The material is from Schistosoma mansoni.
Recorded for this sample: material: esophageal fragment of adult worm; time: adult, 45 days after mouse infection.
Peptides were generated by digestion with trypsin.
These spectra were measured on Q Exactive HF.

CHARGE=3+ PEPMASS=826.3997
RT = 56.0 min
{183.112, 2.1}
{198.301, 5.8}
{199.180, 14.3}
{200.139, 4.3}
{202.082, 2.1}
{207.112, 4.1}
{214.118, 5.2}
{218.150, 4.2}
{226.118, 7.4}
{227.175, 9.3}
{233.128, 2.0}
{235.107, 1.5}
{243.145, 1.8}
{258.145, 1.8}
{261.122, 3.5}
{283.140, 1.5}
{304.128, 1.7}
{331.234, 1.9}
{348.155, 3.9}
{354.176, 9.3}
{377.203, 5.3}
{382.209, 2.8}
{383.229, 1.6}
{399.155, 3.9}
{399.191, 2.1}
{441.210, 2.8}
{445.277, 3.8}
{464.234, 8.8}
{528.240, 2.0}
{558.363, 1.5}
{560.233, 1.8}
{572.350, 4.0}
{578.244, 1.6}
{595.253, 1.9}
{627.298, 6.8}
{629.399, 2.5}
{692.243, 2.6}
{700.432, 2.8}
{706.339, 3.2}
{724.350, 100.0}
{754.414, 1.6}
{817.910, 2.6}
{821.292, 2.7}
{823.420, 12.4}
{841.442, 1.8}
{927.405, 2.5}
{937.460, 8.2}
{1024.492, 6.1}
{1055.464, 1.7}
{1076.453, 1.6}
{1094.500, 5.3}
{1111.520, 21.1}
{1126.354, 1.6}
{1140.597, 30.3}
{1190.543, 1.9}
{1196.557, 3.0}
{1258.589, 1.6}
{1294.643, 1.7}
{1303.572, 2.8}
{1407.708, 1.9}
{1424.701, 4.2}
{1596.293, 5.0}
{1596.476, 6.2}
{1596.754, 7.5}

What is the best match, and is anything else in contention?
1. IISSPQQSFGSSFSSNVPYSTEK 0.99

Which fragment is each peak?
ion	m/z
y6	724.350
y10	1111.520
a2	199.180
y7	823.420
b2	227.175
internal-PQQ	354.176
y4	464.234
y8	937.460
internal-PQ	226.118
y5	627.298
y9	1024.492
y10-NH3	1094.500
y3	377.203
internal-NV	214.118
internal-SF-CO	207.112
internal-PYS	348.155
internal-PY	261.122
y6-H2O	706.339
internal-SPQQ	441.210
internal-SN	202.082
internal-PY-CO	233.128
y2-H2O	258.145
b8	841.442
b7	754.414
b4-H2O	383.229
y11	1258.589
internal-PYSTE	578.244
internal-SF	235.107

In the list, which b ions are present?
b2, b7 and b8.

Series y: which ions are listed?
y3, y4, y5, y6, y7, y8, y9, y10 and y11.